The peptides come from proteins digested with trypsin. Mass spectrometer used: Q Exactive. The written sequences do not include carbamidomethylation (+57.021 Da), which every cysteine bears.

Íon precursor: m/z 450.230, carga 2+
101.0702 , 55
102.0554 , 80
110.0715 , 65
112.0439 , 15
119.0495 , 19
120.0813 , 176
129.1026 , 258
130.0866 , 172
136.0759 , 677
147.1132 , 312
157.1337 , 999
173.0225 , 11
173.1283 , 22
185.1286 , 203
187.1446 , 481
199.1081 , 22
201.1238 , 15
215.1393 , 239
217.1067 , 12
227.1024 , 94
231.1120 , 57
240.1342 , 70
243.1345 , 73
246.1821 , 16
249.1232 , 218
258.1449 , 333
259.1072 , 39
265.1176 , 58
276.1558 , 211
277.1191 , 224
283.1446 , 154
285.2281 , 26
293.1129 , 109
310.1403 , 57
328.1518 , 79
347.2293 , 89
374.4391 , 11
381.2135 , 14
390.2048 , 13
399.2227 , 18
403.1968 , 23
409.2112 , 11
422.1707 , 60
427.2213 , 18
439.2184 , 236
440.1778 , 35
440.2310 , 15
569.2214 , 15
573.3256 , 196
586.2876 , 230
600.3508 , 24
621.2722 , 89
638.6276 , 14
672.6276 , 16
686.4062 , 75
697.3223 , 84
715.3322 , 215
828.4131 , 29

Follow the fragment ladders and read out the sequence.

Charge 2+ and m/z 450.230 put the neutral mass of the precursor at 898.445 Da.

y series, reading in from the C-terminus, initial value water plus a proton (19.018):
y1 147.1132: +128.0954 = K
y2 276.1558: +129.0426 = E
y3 439.2184: +163.0626 = Y
y4 586.2876: +147.0692 = F
y5 715.3322: +129.0446 = E
y6 828.4131: +113.0809 = L/I
From the end of the y ladder to the whole peptide (MH+): 71.04 = A

The spectrum matches ALEFYEK, whose calculated mass is 898.444 Da. Telling L from I takes more than these masses.

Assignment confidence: very high
Ion assignments: 157.1337 [a2] | 136.0759 [imm. Y] | 258.1449 [y2-H2O] | 147.1132 [y1] | 129.1026 [y1-H2O] | 215.1393 [int. LE-CO] | 439.2184 [y3] | 586.2876 [y4] | 277.1191 [int. EF] | 249.1232 [int. EF-CO] | 715.3322 [y5] | 276.1558 [y2] | 185.1286 [b2] | 120.0813 [imm. F] | 130.0866 [y1-NH3] | 293.1129 [int. YE] | 697.3223 [y5-H2O] | 102.0554 [imm. E] | 243.1345 [int. LE] | 265.1176 [int. YE-CO] | 259.1072 [int. EF-H2O] | 828.4131 [y6] | 569.2214 [int. EFYE] | 390.2048 [int. LEF]